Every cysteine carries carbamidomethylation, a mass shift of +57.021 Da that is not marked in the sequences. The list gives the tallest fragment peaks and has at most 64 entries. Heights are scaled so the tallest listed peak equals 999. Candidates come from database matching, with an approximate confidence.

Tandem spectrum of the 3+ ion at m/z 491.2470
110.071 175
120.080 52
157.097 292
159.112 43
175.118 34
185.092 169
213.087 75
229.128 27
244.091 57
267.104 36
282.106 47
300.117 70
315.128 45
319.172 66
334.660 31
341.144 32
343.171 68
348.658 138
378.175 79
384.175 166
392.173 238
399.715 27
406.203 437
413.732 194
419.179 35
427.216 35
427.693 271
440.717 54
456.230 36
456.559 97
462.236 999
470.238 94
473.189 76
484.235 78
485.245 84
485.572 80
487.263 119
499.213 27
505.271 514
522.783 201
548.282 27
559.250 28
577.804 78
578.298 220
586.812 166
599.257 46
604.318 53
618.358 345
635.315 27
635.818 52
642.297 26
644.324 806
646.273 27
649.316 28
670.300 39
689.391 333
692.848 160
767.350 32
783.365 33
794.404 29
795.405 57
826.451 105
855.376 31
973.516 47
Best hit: SPDQAFHALVSGSR (99%)
PTMs: none | Monoisotopic mass: 1470.7215 Da | Share of listed intensity explained: 83% | Measured neutral mass: 1470.719 Da
Fragment ions: y1 175.118 | y3 319.172 | y4 406.203 | y5 505.271 | y6 618.358 | y7 689.391 | y8 826.451 | y8++ 413.732 | y9 973.516 | y9++ 487.263 | y10++ 522.783 | y11++ 586.812 | y12++ 644.324 | y13++ 692.848 | y13+++ 462.236 | b2 185.092 | b3 300.117 | b5 499.213 | b6 646.273 | b7++ 392.173 | b8++ 427.693 | b9++ 484.235 | b13++ 649.316 | y11-H2O++ 577.804 | y11-NH3++ 578.298 | y12-H2O++ 635.315 | y12-NH3++ 635.818 | b3-H2O 282.106 | b8-NH3++ 419.179 | a2 157.097 | parent-H2O+++ 485.245 | parent-NH3+++ 485.572 | int. PD 213.087 | int. DQ 244.091 | int. DQA 315.128 | int. PDQ 341.144 | int. PDQAF 559.250 | imm(H) 110.071 | imm(F) 120.080

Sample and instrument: Sample details: run type: standard. Fragmented by HCD. The sample consists of synthetic peptides.